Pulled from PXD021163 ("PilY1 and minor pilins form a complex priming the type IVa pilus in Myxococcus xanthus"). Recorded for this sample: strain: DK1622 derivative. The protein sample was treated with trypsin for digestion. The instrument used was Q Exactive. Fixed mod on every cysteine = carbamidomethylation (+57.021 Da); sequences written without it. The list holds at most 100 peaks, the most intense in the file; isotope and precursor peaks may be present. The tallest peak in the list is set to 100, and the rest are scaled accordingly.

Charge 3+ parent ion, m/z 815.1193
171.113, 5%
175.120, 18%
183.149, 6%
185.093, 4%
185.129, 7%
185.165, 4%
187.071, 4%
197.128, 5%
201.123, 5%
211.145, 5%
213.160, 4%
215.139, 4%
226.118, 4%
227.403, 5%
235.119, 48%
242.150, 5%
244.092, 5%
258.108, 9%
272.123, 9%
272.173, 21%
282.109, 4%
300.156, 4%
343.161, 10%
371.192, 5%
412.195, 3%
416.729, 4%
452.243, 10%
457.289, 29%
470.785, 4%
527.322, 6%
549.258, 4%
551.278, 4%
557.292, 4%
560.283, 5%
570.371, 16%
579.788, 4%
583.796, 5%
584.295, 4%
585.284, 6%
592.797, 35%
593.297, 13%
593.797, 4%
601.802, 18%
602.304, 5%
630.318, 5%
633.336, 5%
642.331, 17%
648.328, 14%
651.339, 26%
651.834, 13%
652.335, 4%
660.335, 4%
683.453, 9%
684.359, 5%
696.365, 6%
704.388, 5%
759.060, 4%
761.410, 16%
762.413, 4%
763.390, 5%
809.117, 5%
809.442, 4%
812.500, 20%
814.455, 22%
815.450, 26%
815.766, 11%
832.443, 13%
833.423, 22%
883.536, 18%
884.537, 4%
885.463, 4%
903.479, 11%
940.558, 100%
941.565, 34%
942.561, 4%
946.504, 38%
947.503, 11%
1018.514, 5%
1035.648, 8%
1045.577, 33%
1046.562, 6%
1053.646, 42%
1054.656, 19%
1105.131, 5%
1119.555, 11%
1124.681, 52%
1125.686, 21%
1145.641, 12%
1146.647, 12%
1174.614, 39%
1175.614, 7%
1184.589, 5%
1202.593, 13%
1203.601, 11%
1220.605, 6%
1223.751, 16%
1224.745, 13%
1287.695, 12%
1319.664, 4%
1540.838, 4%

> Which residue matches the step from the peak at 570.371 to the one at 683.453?
The spacing of 113.082 matches leucine or isoleucine (L/I), whose residue mass is 113.084.

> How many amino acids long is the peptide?
Number of residues: 24.

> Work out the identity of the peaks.
171.113 is int(VA); 175.120 is y1; 185.129 is int(LA); 185.165 is int(VL-CO); 187.071 is int(AD); 201.123 is int(TV); 213.160 is int(VL); 226.118 is int(PGA); 235.119 is b2; 242.150 is int(ALG); 258.108 is int(AAD); 272.173 is y2; 371.192 is int(LAAD); 412.195 is int(PGAW); 416.729 is b8(2+); 452.243 is b9(2+); 457.289 is y4; 470.785 is y9(2+); 527.322 is y10(2+); 549.258 is b5; 551.278 is b11-H2O(2+); 560.283 is b11(2+); 570.371 is y5; 601.802 is b12-H2O(2+); 602.304 is b12-H2O(2+)+i; 630.318 is b6-H2O; 648.328 is b6; 651.339 is b13-H2O(2+); 660.335 is b13(2+); 683.453 is y6; 761.410 is b7; 762.413 is b7+i; 809.117 is p-H2O(3+); 812.500 is y7; 832.443 is b8; 883.536 is y8; 884.537 is y8+i; 885.463 is b9-H2O; 903.479 is b9; 940.558 is y9; 941.565 is y9+i; 942.561 is y9+2i; 1018.514 is b10; 1035.648 is y10-H2O; 1053.646 is y10; 1054.656 is y10+i; 1105.131 is y22(2+); 1119.555 is b11; 1124.681 is y11; 1125.686 is y11+i; 1202.593 is b12-H2O; 1203.601 is b12-H2O+i; 1220.605 is b12; 1223.751 is y12; 1224.745 is y12+i; 1319.664 is b13

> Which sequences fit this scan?
HPGAWVLAADTTVALGAELLGKPR
Estimated confidence: confident